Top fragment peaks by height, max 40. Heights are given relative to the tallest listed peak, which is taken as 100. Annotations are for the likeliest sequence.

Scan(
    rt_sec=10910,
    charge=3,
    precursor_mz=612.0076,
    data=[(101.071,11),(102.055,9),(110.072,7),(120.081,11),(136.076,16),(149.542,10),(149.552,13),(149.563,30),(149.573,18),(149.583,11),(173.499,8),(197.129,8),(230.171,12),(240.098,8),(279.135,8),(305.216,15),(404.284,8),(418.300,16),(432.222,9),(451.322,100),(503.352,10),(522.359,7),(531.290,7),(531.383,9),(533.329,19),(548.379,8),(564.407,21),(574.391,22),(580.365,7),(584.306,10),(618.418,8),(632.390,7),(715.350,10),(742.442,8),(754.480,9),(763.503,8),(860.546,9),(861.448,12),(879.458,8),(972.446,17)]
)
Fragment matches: imm. Q at 101.071 | imm. E at 102.055 | intact tag at 305.216 | y1 at 451.322 | y2 at 564.407 | b6 at 584.306 | b7 at 715.350 | y4 at 763.503 | b9 at 972.446
Proposed sequence: SPSAQLMEQVAQLK(tmtpro), probability 0.90
Formula: C73[13C]7H137N19[15N]2O25S; Monoisotopic mass: 1832.9991 Da; Precursor mass error: +1.0 ppm; Backbone bonds with an ion: 6 of 13; Protein match: Dynactin subunit 1 (Dctn1, O08788); Taxon: Mus musculus; Order not fixed by the main ion series: S1-L6, E8-Q9, A11-Q12

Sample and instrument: In terms of species, the sample is from Mus musculus. The protease used was trypsin. For these measurements the instrument was Orbitrap Fusion and fragmentation was done by HCD.